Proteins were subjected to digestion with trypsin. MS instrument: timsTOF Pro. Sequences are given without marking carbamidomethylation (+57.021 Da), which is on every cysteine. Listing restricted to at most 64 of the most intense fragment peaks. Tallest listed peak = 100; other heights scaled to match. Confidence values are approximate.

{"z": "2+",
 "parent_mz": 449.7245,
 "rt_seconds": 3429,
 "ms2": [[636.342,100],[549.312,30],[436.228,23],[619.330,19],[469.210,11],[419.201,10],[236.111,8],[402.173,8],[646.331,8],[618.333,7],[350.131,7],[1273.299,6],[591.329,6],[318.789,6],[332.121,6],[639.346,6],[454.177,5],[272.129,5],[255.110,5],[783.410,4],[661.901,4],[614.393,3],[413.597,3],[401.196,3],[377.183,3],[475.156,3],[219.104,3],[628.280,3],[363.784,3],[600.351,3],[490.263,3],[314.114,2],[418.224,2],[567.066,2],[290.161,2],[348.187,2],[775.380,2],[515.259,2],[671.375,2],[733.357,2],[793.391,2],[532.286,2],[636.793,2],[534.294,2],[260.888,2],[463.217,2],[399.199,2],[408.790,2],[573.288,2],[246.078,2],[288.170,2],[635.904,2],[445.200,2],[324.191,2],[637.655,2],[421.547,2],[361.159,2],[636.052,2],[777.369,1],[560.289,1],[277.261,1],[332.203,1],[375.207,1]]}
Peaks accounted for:
436.23 y3
549.31 y4
636.34 y5
783.41 y6
350.13 b3
463.22 b4
419.20 y3-NH3
532.29 y4-NH3
618.33 y5-H2O
332.12 b3-H2O
348.19 FSL internal
Suggested sequence: DFSLFNR - probable
Molecular formula: C41H59N11O12; Precursor mass error: -0.0 ppm; Intensity explained: 52%; Bond coverage: 4 of 6; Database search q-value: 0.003; Measured neutral mass: 897.434 Da; Order taken from the database: F5-R7